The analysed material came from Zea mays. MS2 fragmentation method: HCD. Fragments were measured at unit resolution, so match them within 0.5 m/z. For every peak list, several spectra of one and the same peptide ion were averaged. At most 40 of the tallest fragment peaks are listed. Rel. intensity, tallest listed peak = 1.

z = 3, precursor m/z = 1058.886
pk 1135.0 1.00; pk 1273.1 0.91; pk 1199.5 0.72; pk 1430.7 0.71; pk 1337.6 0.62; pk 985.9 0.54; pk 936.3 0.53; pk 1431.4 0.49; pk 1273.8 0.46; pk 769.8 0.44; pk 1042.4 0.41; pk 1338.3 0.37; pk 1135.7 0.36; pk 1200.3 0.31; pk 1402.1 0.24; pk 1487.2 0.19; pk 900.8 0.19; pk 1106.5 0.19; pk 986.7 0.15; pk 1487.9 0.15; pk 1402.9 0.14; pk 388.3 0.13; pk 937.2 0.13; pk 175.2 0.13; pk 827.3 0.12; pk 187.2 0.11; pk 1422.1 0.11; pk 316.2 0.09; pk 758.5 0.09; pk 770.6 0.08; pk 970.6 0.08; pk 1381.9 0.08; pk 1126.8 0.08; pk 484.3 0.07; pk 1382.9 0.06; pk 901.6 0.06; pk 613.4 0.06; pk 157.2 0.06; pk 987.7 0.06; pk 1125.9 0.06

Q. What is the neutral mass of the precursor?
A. The calculation (m/z − 1.00728) × 3 returns 3173.636 Da.

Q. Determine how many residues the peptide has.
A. 29 amino acid residues.

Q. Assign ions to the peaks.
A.
- 157.2: y1-H2O+
- 175.2: y1+
- 187.2: b4++
- 316.2: b3+
- 388.3: y4+
- 484.3: b5-H2O+
- 613.4: b6-H2O+
- 758.5: y7+
- 769.8: y14++
- 827.3: y15++
- 900.8: y16++
- 936.3: y17++
- 970.6: y9+
- 985.9: y18++
- 1042.4: y19++
- 1106.5: y20++
- 1135.0: y21++
- 1199.5: y22++
- 1273.1: y23++
- 1337.6: y24++
- 1381.9: y13+
- 1382.9: y13+ M+1
- 1402.1: y25++
- 1430.7: y26++
- 1487.2: y27++

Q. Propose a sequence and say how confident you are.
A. TTLGEEFEGQIVAFDRPSNLLVIQEGVGR (firm)

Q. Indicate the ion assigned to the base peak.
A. That peak, m/z 1135.0, is y21++: the last 21 residues (GQIVAFDRPSNLLVIQEGVGR), charge 2+.